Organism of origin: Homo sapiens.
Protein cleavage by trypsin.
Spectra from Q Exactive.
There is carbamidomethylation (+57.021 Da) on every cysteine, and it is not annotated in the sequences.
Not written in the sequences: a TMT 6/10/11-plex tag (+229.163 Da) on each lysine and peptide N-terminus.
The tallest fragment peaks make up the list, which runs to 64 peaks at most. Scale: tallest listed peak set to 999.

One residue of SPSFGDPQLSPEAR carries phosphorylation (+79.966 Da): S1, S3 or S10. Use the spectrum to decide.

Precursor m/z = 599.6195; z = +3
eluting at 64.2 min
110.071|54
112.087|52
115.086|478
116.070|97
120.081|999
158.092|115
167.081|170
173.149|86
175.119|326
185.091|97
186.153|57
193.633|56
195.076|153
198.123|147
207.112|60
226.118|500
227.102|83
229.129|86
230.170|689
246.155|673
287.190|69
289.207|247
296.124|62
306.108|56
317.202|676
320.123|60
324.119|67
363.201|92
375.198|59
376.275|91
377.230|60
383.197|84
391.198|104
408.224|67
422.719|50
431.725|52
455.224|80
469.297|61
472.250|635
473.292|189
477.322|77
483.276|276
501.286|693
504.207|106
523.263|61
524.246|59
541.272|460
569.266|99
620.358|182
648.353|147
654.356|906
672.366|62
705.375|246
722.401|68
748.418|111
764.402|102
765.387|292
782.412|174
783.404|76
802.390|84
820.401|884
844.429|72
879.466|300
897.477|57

The modification is placed on S10, which gives SPSFGDPQLS[Phospho]PEAR. Ion(s) b3 at 501.286, b5 at 705.375 and b6 at 820.401: match for S10, no match for S3. ion(s): b1 at 317.202, b3 at 501.286 and b6 at 820.401 | fits: S10 | does not fit: S1.

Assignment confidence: near certain
Assigned peaks: 175.119 y1 +R; 246.155 y2 +A; 375.198 y3 +E; 472.250 y4 +P; 317.202 b1 +S; 501.286 b3 +PS; 648.353 b4 +F; 705.375 b5 +G; 820.401 b6 +D; 158.092 y1-NH3; 229.129 y2-NH3; 455.224 y4-NH3; 541.272 y5-H3PO4; 654.356 y6-H3PO4; 782.412 y7-H3PO4; 879.466 y8-H3PO4; 483.276 b3-H2O; 802.390 b6-H2O; 289.207 a1; 473.292 a3; 620.358 a4; 167.081 int PS-H2O; 185.091 int PS; 198.123 int PQ-CO; 226.118 int PQ; 227.102 int PE; 320.123 int FGD; 504.207 int PSFGD; 112.087 imm R-NH3; 120.081 imm F; 230.170 cleaved tag